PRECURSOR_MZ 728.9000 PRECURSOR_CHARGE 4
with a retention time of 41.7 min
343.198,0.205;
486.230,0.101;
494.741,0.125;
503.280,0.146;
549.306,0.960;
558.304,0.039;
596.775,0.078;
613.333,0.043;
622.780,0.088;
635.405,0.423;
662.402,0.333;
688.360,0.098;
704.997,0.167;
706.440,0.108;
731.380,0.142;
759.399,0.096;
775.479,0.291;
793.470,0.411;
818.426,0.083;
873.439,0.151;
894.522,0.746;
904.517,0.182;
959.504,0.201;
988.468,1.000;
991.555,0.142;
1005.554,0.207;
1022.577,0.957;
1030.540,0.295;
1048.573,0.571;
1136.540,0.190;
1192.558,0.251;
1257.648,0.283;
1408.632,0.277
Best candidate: TQIIDLFNQDKYLNAIQTSAPHLLR (high)
Molecular formula: C131H210N36O39 | Theoretical neutral mass: 2911.5556 Da | Precursor mass error: +5.2 ppm | Bonds covered: 6 of 24 | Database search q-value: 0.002 | Protein match: Eukaryotic translation initiation factor 3 subunit E (TIF3E1, Q9C5Z3) | Protein positions: 232-256 | Species: Arabidopsis thaliana | Precursor neutral mass: 2911.571 Da | Order not fixed by the main ion series: T1-I3, I4-I16, P21-R25
Fragment ions:
343.20,b3+
486.23,NQDK internal
503.28,y9-NH3++
635.41,y5+
706.44,y6+
731.38,b12-H2O++
793.47,y7+
894.52,y8+
1005.55,y9-NH3+
1022.58,y9+

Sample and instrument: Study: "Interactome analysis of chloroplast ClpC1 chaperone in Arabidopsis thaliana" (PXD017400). The biological source of the sample is Arabidopsis thaliana. Recorded for this sample: material: rosette leaf, StrepTactin affinity eluate. The peptides come from proteins digested with trypsin. Instrument used: Q Exactive.